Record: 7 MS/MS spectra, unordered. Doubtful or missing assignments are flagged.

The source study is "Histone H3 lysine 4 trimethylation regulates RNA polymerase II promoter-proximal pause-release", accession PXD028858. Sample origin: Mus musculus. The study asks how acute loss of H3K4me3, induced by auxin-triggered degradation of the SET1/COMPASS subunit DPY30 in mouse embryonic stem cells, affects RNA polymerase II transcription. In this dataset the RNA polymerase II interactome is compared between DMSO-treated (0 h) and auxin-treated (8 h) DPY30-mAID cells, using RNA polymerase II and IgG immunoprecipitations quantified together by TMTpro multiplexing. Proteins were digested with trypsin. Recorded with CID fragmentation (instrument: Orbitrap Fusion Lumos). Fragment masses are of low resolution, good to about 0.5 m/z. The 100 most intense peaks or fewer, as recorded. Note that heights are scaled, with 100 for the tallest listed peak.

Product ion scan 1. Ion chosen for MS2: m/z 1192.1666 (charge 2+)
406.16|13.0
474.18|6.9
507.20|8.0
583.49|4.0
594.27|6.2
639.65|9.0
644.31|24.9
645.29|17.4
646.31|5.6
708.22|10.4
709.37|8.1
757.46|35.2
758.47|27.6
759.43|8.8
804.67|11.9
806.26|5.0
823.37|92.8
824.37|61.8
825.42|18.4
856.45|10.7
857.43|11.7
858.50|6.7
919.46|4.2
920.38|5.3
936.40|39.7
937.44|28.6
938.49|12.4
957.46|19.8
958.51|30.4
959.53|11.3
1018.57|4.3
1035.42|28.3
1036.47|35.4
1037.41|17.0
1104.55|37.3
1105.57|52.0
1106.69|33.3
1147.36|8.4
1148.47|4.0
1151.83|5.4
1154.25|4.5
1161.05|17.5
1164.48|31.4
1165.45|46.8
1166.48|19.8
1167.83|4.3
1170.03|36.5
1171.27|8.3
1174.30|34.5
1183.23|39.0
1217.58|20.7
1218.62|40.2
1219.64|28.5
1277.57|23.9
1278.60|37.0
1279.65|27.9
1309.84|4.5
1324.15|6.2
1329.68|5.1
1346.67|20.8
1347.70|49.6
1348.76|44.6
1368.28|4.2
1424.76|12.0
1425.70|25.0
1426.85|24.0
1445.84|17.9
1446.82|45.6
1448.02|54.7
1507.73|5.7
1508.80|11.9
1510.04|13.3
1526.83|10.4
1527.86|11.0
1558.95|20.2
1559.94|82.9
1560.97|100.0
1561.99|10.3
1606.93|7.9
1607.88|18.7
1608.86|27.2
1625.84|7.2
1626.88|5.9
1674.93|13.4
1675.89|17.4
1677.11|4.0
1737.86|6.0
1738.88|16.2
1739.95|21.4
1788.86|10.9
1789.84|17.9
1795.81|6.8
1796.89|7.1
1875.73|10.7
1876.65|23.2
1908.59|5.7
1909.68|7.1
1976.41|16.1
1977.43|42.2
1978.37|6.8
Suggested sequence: (+304.21)-TTSN(+0.98)DIVEIFTVLGIEAVR at M+1 - very likely, 90%
Calculated monoisotopic mass: 2381.3014 Da
Fragment annotation: 406.16 -> b1 | 474.18 -> y4 | 507.20 -> b2 | 594.27 -> b3 | 644.31 -> y6 | 757.46 -> y7 | 806.26 -> b5-H2O | 856.45 -> y8 | 919.46 -> b6-H2O | 920.38 -> b6-NH3 | 937.44 -> b6 | 957.46 -> y9 | 1018.57 -> b7-H2O | 1036.47 -> b7 | 1037.41 -> b7 13C | 1104.55 -> y10 | 1165.45 -> b8 | 1166.48 -> b8 13C | 1217.58 -> y11 | 1278.60 -> b9 | 1279.65 -> b9 13C | 1329.68 -> y12-NH3 | 1346.67 -> y12 | 1425.70 -> b10 | 1426.85 -> b10 13C | 1445.84 -> y13 | 1508.80 -> b11-H2O | 1526.83 -> b11 | 1527.86 -> b11 13C | 1558.95 -> y14 | 1607.88 -> b12-H2O | 1608.86 -> b12-NH3 | 1625.84 -> b12 | 1626.88 -> b12 13C | 1738.88 -> b13 | 1739.95 -> b13 13C | 1788.86 -> y16 | 1795.81 -> b14 | 1796.89 -> b14 13C

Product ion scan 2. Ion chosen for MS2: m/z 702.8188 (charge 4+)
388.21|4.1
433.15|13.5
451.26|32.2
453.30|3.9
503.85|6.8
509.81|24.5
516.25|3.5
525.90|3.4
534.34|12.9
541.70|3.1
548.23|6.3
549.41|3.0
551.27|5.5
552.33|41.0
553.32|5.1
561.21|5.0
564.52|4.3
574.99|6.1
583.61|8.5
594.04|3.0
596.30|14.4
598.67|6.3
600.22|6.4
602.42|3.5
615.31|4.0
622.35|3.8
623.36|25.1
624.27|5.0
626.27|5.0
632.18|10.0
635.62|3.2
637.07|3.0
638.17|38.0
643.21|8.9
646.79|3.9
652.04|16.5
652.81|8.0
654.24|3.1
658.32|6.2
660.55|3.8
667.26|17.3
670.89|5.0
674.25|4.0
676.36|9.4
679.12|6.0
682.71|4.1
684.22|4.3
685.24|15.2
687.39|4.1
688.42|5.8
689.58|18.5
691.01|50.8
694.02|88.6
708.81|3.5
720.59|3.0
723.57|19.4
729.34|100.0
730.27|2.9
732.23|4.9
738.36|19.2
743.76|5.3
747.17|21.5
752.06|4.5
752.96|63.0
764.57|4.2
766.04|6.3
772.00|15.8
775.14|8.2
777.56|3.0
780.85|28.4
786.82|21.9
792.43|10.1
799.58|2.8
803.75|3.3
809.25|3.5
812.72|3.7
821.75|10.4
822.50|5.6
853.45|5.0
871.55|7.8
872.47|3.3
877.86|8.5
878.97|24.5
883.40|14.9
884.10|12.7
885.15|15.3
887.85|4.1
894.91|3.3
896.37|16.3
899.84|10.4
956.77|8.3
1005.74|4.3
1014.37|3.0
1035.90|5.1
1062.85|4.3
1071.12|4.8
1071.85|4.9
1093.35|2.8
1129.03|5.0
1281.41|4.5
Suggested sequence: (+304.21)-QYANDNGVDGEWTYDDATK(+304.21) plus a calcium ion in place of two protons (+37.947 Da), site not determined - very likely, 90%
Fragment annotation: 433.15 -> b1 | 451.26 -> y1 | 534.34 -> y2-H2O or b7 2+ | 552.33 -> y2 | 553.32 -> y2 13C | 596.30 -> b2 | 623.36 -> y3 | 624.27 -> y3 13C | 667.26 -> b3 | 738.36 -> y4 | 752.96 -> b11 2+ | 821.75 -> y11 2+ | 853.45 -> y5 | 896.37 -> b5 | 899.84 -> y13 2+ | 956.77 -> y14 2+ | 1014.37 -> y15 2+ | 1035.90 -> b15 2+

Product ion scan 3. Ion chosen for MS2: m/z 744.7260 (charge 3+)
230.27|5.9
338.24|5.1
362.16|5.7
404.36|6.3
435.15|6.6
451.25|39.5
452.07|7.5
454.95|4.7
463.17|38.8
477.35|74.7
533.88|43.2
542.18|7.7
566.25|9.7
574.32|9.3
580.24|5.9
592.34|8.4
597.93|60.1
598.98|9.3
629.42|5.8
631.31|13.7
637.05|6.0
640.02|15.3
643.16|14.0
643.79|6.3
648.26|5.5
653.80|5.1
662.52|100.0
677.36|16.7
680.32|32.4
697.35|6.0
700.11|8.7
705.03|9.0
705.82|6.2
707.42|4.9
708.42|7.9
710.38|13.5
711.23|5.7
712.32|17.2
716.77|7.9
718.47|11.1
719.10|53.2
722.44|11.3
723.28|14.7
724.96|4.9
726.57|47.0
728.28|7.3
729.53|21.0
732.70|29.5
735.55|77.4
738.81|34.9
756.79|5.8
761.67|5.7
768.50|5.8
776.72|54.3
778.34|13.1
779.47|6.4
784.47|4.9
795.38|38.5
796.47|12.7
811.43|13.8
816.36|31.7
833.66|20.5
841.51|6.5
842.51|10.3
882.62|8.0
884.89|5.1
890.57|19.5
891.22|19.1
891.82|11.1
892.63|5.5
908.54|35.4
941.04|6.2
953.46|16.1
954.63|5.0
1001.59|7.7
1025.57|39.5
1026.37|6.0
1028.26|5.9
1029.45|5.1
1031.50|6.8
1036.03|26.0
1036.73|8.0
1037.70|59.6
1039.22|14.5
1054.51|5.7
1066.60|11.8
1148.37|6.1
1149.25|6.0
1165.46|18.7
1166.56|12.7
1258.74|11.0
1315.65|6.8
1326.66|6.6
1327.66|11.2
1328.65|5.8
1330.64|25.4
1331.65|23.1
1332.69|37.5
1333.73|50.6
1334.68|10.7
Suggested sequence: (+304.21)-YYNAHIQEIDNDK(+304.21) at M+1 - near certain, 99%
Calculated monoisotopic mass: 2230.1515 Da
Fragment annotation: 451.25 -> y1 | 452.07 -> y1 13C | 477.35 -> b5 2+ | 533.88 -> b6 2+ | 566.25 -> y2 | 574.32 -> y7-H2O 2+ | 597.93 -> b7 2+ | 631.31 -> b2 | 640.02 -> y8 2+ | 662.52 -> b8 2+ | 680.32 -> y3 | 708.42 -> y9 2+ | 719.10 -> b9 2+ | 728.28 -> b3-NH3 | 776.72 -> b10 2+ | 778.34 -> y4-NH3 | 779.47 -> y4-NH3 13C | 795.38 -> y4 | 796.47 -> y4 13C | 816.36 -> b4 | 833.66 -> b11 2+ | 882.62 -> y12 2+ | 891.22 -> b12 2+ | 908.54 -> y5 | 953.46 -> b5 | 954.63 -> b5 13C | 1066.60 -> b6 | 1165.46 -> y7 | 1166.56 -> y7 13C

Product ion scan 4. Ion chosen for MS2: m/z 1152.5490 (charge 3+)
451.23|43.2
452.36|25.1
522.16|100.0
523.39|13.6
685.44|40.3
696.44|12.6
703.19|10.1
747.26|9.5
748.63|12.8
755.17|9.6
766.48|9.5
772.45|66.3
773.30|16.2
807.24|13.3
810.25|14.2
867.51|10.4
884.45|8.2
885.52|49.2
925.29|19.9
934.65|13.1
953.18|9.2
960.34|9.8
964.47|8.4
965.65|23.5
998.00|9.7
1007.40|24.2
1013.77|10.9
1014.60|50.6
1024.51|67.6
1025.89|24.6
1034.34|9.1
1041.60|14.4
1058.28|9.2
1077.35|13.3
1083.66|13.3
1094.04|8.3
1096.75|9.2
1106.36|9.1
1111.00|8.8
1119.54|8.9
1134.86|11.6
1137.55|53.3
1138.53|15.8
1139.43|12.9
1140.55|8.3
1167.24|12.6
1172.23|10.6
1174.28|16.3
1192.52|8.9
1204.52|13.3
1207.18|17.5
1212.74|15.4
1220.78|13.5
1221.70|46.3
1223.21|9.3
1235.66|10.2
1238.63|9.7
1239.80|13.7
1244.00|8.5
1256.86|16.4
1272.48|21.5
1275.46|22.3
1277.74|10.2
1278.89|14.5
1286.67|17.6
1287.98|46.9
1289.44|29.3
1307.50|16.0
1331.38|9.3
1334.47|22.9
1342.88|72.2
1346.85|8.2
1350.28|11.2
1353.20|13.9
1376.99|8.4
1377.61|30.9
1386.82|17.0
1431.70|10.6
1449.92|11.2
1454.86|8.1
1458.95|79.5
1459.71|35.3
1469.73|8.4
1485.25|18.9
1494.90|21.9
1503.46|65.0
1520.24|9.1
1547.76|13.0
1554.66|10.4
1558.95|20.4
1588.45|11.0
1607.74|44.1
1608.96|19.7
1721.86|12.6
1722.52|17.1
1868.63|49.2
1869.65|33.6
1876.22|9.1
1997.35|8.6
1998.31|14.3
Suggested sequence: [+304.2071]-FDENDVITC[+47.9847]FANFETDEVELSYAK[+304.2071] - long shot, 35%
Fragment annotation: 451.23 -> y1 | 685.44 -> y3 | 696.44 -> b3 | 772.45 -> y4 | 773.30 -> y4 13C | 867.51 -> y5-H2O | 885.52 -> y5 | 925.29 -> y13 2+ or b5 | 1014.60 -> y6 | 1024.51 -> b6 | 1034.34 -> y15 2+ | 1119.54 -> b7-H2O | 1137.55 -> b7 | 1138.53 -> b7 13C | 1172.23 -> b17 2+ | 1212.74 -> b18-H2O 2+ | 1221.70 -> b18 2+ | 1238.63 -> b8 | 1342.88 -> b20 2+ | 1458.95 -> y10 or b22-H2O 2+ | 1503.46 -> b23 2+ | 1607.74 -> b11 | 1721.86 -> b12

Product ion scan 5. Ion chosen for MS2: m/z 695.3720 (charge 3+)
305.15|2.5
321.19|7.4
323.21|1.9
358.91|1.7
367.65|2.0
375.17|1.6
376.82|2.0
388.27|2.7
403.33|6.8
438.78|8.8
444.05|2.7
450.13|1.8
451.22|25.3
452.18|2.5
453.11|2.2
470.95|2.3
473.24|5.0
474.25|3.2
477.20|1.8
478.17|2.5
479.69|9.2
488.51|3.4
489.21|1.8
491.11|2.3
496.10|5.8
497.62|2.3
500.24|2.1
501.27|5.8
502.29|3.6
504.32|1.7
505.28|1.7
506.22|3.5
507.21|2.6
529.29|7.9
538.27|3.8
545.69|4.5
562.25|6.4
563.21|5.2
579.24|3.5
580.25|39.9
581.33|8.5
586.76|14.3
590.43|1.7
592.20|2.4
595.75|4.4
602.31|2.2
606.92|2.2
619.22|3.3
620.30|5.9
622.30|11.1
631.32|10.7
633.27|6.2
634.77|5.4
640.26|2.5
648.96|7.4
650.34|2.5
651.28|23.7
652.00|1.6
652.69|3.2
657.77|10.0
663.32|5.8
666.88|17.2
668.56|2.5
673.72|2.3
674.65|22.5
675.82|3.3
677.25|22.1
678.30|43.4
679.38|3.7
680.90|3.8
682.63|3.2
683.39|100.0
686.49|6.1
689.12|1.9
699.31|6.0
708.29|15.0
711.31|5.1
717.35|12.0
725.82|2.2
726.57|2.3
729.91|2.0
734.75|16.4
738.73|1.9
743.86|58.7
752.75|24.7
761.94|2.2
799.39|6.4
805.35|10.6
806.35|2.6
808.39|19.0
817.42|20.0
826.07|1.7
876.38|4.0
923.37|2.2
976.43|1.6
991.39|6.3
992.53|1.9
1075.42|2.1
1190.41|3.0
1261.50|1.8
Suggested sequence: (+304.21)-GETT(-18.01)TEAVDAATAEK(+304.21) - long shot, 25%; alternatively (+304.21)-GETTT(-18.01)EAVDAATAEK(+304.21) - long shot, 15%; alternatively (+304.21)-GETTTE(-18.01)AVDAATAEK(+304.21) - long shot, 15%; alternatively (+304.21)-GE(-18.01)TTTEAVDAATAEK(+304.21) - long shot, 10%
Fragment annotation, assuming the first: 451.22 -> y1 | 452.18 -> y1 13C | 479.69 -> b7-H2O 2+ | 491.11 -> b2 | 562.25 -> y2-H2O | 580.25 -> y2 | 581.33 -> y2 13C | 586.76 -> b9-H2O 2+ | 592.20 -> b3 | 622.30 -> b10-H2O 2+ | 631.32 -> b10 2+ | 633.27 -> y3-H2O | 651.28 -> y3 | 657.77 -> b11-H2O 2+ | 666.88 -> b11 2+ | 708.29 -> b12-H2O 2+ | 717.35 -> b12 2+ | 743.86 -> b13-H2O 2+ | 752.75 -> b13 2+ | 805.35 -> y5-H2O | 808.39 -> b14-H2O 2+ | 817.42 -> b14 2+ | 876.38 -> y6-H2O | 976.43 -> b7 | 1075.42 -> b8 | 1190.41 -> b9 | 1261.50 -> b10

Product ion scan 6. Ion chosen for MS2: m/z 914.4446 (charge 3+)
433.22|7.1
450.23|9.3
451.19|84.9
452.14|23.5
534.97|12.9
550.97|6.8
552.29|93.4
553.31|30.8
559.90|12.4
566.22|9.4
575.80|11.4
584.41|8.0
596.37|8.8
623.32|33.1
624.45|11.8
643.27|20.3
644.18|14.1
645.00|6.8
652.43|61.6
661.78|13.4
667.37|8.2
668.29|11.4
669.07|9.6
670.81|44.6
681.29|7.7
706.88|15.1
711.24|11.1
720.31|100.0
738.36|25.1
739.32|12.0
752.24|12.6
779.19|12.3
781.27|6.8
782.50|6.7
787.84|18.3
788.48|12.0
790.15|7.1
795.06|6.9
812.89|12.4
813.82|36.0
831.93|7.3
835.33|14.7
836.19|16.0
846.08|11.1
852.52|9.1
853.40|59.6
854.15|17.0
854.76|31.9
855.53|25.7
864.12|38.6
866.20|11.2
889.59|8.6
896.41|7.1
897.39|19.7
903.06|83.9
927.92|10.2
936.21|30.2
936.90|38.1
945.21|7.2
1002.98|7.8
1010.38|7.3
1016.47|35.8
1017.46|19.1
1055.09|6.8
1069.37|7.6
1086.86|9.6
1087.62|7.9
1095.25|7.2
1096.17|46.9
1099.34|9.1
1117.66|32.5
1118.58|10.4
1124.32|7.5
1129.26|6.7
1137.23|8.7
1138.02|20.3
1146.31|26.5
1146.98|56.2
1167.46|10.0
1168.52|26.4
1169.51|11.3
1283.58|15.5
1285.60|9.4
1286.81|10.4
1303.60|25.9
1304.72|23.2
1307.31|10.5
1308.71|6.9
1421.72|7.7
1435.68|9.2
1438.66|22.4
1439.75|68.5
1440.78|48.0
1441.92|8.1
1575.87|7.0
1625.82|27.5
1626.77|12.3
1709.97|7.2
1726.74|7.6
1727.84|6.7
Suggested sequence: (+304.21)-QYANDN(+0.98)GVDGVWTYDDATK(+304.21) - toss-up, 55%; alternatively (+304.21)-QYAN(+0.98)DNGVDGVWTYDDATK(+304.21) - long shot, 35%; alternatively (+304.21)-Q(+0.98)YANDNGVDGVWTYDDATK(+304.21) - long shot, 5%
Fragment annotation, assuming the first: 451.19 -> y1 | 452.14 -> y1 13C | 552.29 -> y2 | 553.31 -> y2 13C | 584.41 -> b8 2+ | 596.37 -> b2 | 623.32 -> y3 | 624.45 -> y3 13C | 652.43 -> y8 2+ | 667.37 -> b3 | 720.31 -> b11 2+ | 738.36 -> y4 | 739.32 -> y4 13C | 781.27 -> b4 | 787.84 -> y11 2+ | 812.89 -> b12 2+ | 853.40 -> y5 | 866.20 -> y13 2+ | 896.41 -> b5 | 1016.47 -> y6 | 1017.46 -> y6 13C | 1117.66 -> y7 | 1118.58 -> y7 13C | 1167.46 -> b8 | 1285.60 -> y8-H2O | 1303.60 -> y8 | 1304.72 -> y8 13C | 1438.66 -> b11

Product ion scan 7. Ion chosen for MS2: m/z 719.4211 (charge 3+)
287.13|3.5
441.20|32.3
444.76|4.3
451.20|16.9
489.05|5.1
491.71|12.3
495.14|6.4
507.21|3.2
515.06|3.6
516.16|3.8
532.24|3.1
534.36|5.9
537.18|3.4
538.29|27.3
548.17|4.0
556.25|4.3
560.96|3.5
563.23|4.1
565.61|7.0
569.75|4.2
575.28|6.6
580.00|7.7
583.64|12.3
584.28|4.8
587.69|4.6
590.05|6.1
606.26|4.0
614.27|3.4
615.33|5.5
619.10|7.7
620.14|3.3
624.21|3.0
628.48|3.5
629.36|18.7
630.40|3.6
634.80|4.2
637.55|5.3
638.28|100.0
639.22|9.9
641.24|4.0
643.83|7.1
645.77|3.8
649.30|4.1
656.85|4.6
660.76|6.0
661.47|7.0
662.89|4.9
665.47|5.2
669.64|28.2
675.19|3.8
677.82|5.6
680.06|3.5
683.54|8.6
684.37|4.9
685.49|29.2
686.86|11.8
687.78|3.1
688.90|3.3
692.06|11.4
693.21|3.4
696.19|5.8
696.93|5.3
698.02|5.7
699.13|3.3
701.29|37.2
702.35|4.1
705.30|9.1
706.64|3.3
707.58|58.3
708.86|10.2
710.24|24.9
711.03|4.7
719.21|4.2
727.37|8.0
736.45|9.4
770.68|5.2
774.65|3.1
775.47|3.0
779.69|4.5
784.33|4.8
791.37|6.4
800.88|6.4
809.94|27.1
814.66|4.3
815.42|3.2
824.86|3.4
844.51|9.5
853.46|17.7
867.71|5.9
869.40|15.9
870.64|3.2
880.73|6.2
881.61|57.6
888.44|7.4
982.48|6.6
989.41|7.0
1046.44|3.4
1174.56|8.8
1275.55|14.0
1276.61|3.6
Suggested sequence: (+304.21)-VLEQ(+0.98)LTGQTPVFSK(+304.21) - very likely, 90%
Calculated monoisotopic mass: 2155.2386 Da
Fragment annotation: 441.20 -> y5 2+ | 451.20 -> y1 | 491.71 -> y6 2+ | 538.29 -> y2 | 629.36 -> b9-H2O 2+ or b3-NH3 | 638.28 -> b9 2+ | 685.49 -> y3 | 686.86 -> b10 2+ | 736.45 -> b11 2+ | 784.33 -> y4 | 809.94 -> b12 2+ | 844.51 -> b13-H2O 2+ | 853.46 -> b13 2+ | 881.61 -> y5 | 888.44 -> b5 | 982.48 -> y6 | 989.41 -> b6 | 1046.44 -> b7 | 1174.56 -> b8 | 1275.55 -> b9 | 1276.61 -> b9 13C